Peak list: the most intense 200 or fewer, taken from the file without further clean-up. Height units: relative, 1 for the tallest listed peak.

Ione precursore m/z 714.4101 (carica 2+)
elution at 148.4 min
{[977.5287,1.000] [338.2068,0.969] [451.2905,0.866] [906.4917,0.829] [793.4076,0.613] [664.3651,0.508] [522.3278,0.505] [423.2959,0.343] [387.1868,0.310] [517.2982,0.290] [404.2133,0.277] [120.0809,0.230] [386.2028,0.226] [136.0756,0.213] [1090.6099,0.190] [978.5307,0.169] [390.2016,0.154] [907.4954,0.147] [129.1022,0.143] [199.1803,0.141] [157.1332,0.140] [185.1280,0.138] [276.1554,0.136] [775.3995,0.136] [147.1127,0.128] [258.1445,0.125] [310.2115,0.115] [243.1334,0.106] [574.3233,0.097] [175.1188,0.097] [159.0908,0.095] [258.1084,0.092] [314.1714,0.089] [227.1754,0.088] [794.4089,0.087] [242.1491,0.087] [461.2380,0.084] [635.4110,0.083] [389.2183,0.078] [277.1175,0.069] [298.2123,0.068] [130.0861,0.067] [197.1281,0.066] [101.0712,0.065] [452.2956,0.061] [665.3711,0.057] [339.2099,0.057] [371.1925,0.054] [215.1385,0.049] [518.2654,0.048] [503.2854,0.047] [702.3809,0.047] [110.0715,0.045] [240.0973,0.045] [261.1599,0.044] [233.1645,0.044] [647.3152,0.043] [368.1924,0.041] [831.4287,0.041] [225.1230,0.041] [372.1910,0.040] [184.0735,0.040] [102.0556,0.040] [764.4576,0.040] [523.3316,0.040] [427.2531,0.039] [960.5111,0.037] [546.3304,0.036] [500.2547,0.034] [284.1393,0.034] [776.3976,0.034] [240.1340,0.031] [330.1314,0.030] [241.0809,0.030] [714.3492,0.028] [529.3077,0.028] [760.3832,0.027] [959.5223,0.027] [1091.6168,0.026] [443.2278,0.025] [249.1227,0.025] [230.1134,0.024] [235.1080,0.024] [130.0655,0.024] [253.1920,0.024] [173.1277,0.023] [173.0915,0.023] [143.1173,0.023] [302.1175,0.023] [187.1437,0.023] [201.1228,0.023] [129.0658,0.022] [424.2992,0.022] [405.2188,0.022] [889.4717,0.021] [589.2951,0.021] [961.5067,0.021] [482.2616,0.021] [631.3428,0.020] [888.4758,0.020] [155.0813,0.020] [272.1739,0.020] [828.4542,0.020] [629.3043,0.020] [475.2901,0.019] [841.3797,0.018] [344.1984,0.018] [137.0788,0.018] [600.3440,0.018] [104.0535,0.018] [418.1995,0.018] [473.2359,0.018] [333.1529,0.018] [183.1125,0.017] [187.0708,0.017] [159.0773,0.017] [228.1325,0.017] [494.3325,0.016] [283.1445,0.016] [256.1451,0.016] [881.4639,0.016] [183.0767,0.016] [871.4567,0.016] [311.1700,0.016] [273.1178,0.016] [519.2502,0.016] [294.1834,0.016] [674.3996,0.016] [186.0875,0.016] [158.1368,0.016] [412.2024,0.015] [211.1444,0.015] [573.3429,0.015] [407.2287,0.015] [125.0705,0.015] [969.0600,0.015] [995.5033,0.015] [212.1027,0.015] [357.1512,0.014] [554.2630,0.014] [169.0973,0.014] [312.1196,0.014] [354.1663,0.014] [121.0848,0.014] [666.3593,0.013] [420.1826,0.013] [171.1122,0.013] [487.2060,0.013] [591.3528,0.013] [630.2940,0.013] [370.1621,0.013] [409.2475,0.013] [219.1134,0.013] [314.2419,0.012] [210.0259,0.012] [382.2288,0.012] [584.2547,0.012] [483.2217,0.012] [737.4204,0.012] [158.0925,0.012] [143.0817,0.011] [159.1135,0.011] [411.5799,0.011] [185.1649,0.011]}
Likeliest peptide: [Gln->pyro-Glu]-QILLALEFLQEK
Confidence: 99%
Other possibilities: n/a
PTMs: cyclisation to pyroglutamate on the N-terminus | Chemical formula: C68H110N14O19 | Bond coverage: 10 of 11 | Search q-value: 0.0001 | From protein: Tyrosine-protein kinase STYK1 (Styk1, Q6J9G1) | Residues: 239-250 | Organism: Mus musculus | Measured neutral mass: 1426.806 Da | Order not shown by the fragments: Q1-I2
Marked peaks:
101.0712 imm. Q
102.0556 imm. E
120.0809 imm. F
121.0848 imm. F 13C
129.1022 y1-H2O
130.0861 y1-NH3
147.1127 y1
157.1332 LA-CO internal
158.1368 LA-CO internal 13C
185.1280 LA internal
197.1281 a2
199.1803 IL-CO internal
215.1385 LE-CO internal
225.1230 b2
227.1754 IL internal
230.1134 QE-CO internal
233.1645 FL-CO internal
240.0973 QE-H2O internal
242.1491 LQ internal
243.1334 LE internal
249.1227 EF-CO internal
258.1084 QE internal
258.1445 y2-H2O
261.1599 FL internal
276.1554 y2
277.1175 EF internal
298.2123 LLA internal
310.2115 a3
314.1714 ALE internal
338.2068 b3
339.2099 b3 13C
371.1925 LQE internal
372.1910 LEF-H2O internal
386.2028 y3-H2O
387.1868 y3-NH3
389.2183 FLQ internal
390.2016 LEF internal
404.2133 y3
405.2188 y3 13C
423.2959 a4
424.2992 a4 13C
427.2531 LALE internal
451.2905 b4
452.2956 b4 13C
461.2380 ALEF internal
494.3325 a5
503.2854 LEFL internal
517.2982 y4
522.3278 b5
523.3316 b5 13C
635.4110 b6
664.3651 y5
665.3711 y5 13C
764.4576 b7
775.3995 y6-H2O
776.3976 y6-H2O 13C
793.4076 y6
794.4089 y6 13C
888.4758 y7-H2O
889.4717 y7-NH3
906.4917 y7
907.4954 y7 13C
959.5223 y8-H2O
960.5111 y8-NH3
961.5067 y8-NH3 13C
977.5287 y8
978.5307 y8 13C
1090.6099 y9
1091.6168 y9 13C

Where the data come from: Biological source: Mus musculus. Experimental condition: genotype: wild type; material: intestine; extract: integral membrane fraction (carbonate-extracted); time: adult. The digestion used trypsin.